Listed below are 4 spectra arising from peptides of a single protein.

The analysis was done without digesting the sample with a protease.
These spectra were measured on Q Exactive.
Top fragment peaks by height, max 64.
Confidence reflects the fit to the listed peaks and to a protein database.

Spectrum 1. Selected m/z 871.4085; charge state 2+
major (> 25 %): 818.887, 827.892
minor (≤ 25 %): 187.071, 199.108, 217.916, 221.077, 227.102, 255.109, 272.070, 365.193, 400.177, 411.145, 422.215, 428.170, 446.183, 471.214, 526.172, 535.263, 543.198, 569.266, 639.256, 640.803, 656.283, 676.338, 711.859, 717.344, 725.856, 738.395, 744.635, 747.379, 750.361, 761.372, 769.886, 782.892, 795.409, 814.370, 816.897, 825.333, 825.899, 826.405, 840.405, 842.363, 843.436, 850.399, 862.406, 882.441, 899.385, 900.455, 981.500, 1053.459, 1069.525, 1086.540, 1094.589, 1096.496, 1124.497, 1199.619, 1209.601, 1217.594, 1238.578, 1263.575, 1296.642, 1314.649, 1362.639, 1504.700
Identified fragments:
221.077  y2 +DS
843.436  y9
900.455  y10 +G
1086.540  y11 +W
1199.619  y12 +L
1314.649  y13 +D
272.070  b2 +(pyro)-QC(cam)
428.170  b3 +R
543.198  b4 +D
656.283  b5 +L
842.363  b6 +W
899.385  b7 +G
1053.459  b9 +PG
1124.497  b10 +A
640.803  b11++ +R
725.856  b13++ +VA
761.372  b14++ +A
818.887  b15++ +D
826.405  y9-NH3
882.441  y10-H2O
535.263  y11-NH3++
1296.642  y13-H2O
411.145  b3-NH3
526.172  b4-NH3
639.256  b5-NH3
825.333  b6-NH3
1263.575  b11-NH3
1362.639  b12-NH3
717.344  b13-NH3++
400.177  a3
814.370  a6
1096.496  a10
862.406  precursor-H2O++
187.071  int. AD
Rank 1: (pyro)-QC(cam)RDLWGPGARVAADS (confident)

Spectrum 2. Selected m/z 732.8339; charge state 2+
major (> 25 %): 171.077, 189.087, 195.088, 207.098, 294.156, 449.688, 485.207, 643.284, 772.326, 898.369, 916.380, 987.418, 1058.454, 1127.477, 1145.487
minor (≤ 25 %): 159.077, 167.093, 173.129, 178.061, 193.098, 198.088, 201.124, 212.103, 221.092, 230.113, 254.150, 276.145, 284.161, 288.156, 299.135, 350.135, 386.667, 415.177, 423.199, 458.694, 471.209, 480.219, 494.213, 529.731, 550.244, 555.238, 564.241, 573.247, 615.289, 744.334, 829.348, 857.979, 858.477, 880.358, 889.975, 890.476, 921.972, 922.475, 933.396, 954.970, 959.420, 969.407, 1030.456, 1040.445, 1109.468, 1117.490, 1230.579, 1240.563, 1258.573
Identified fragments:
207.098  y2 +ST
195.088  b2 +GH
294.156  b3 +V
423.199  b4 +E
480.219  b5 +G
643.284  b6 +Y
772.326  b7 +E
386.667  b7++
829.348  b8 +G
415.177  b8++
916.380  b9 +S
458.694  b9++
987.418  b10 +A
494.213  b10++
1058.454  b11 +A
529.731  b11++
1145.487  b12 +S
573.247  b12++
1258.573  b13 +I
189.087  y2-H2O
276.145  b3-H2O
898.369  b9-H2O
449.688  b9-H2O++
969.407  b10-H2O
485.207  b10-H2O++
1040.445  b11-H2O
1127.477  b12-H2O
564.241  b12-H2O++
1240.563  b13-H2O
167.093  a2
615.289  a6
744.334  a7
959.420  a10
1030.456  a11
1117.490  a12
1230.579  a13
159.077  int. SA
173.129  int. SI-CO
193.098  int. GY-CO
201.124  int. SI
212.103  int. SAA-H2O
221.092  int. GY
230.113  int. SAA
288.156  int. SIS
350.135  int. EGY
Rank 1: GHVEGYEGSAASIST (confident)

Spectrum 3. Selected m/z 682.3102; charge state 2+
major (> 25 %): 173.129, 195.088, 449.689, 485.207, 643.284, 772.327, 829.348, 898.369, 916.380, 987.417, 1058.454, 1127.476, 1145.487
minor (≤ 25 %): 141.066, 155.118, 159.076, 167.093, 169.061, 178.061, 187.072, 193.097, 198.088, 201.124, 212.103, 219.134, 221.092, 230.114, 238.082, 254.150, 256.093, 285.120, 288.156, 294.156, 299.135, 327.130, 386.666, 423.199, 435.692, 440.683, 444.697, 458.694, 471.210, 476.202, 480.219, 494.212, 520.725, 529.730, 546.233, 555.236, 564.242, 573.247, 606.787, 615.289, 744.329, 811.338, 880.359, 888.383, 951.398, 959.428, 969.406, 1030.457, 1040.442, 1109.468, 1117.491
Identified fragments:
219.134  y2 +IS
195.088  b2 +GH
294.156  b3 +V
423.199  b4 +E
480.219  b5 +G
643.284  b6 +Y
772.327  b7 +E
386.666  b7++
829.348  b8 +G
916.380  b9 +S
458.694  b9++
987.417  b10 +A
494.212  b10++
1058.454  b11 +A
529.730  b11++
1145.487  b12 +S
573.247  b12++
201.124  y2-H2O
288.156  y3-H2O
811.338  b8-H2O
898.369  b9-H2O
449.689  b9-H2O++
969.406  b10-H2O
485.207  b10-H2O++
1040.442  b11-H2O
520.725  b11-H2O++
1127.476  b12-H2O
564.242  b12-H2O++
167.093  a2
615.289  a6
744.329  a7
888.383  a9
959.428  a10
1030.457  a11
1117.491  a12
141.066  int. SA-H2O
159.076  int. SA
169.061  int. EG-H2O
187.072  int. EG
193.097  int. GY-CO
212.103  int. SAA-H2O
221.092  int. GY
230.114  int. SAA
Rank 1: GHVEGYEGSAASIS (confident)

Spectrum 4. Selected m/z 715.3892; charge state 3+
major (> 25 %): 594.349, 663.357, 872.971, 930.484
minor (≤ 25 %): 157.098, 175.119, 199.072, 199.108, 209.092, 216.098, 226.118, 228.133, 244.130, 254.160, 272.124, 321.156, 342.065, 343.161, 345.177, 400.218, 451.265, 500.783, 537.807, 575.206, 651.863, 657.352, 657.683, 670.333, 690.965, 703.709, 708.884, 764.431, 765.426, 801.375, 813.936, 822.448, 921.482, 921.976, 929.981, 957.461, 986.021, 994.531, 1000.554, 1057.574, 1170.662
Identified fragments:
175.119  y1 +R
451.265  y3 +IY
764.431  y6 +ALE
537.807  y9++ +GPR
594.349  y10++ +L
651.863  y11++ +D
708.884  y12++ +N
765.426  y13++ +L
822.448  y14++ +N
872.971  y15++ +T
930.484  y16++ +D
994.531  y17++ +K
663.357  y17+++
157.098  b2 +GV
400.218  b4 +KD
957.461  b9
321.156  y2-NH3
1000.554  y8-NH3
500.783  y8-NH3++
1057.574  y9-NH3
1170.662  y10-NH3
813.936  y14-NH3++
921.482  y16-H2O++
921.976  y16-NH3++
986.021  y17-NH3++
216.098  int. TN
228.133  int. NL
244.130  int. KD
254.160  int. PR
343.161  int. LND
345.177  int. KDT
Rank 1: GVKDTNLNDLGPRALEIYR (confident)

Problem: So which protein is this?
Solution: Disintegrin and metalloproteinase domain-containing protein 8 (Adam8, Q05910, Mus musculus).

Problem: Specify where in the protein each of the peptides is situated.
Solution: GHVEGYEGSAASIS (107-120), GHVEGYEGSAASIST (107-121), GVKDTNLNDLGPRALEIYR (165-183), QCRDLWGPGARVAADS (509-524).

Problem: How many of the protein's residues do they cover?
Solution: Coverage: 50 of 826 residues, 6%.